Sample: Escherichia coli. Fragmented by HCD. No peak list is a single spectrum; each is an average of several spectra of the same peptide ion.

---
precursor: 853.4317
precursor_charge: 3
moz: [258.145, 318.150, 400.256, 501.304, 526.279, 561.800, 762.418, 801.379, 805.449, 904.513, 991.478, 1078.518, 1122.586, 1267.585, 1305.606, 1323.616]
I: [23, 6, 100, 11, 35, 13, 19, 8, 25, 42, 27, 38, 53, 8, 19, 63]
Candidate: KIAYDTLVM[Oxidation]ALGSTSNDFNTPGVK
Confidence in the match: 90%
Competing matches: none in contention
Modified residues: oxidation on M9 | Elemental formula: C112H180N28O38S | Matched intensity: 97% | From protein: Type II NADH:quinone oxidoreductase (ndh, P00393) | Protein positions: 112-135 | Organism: Escherichia coli | Order taken from the database: K1-L7, G12-T14, N16-D17, F18-N19, P21-K24
Annotation: 400.26: y4, 1323.62: y13, 1122.59: b10, 904.51: b8, 1078.52: y10, 526.28: b9++, 991.48: y9, 805.45: b7, 258.15: int. LGS, 762.42: y7, 1305.61: y13-H2O, 561.80: b10++, 501.30: y5, 318.15: int. VM[Oxidation]A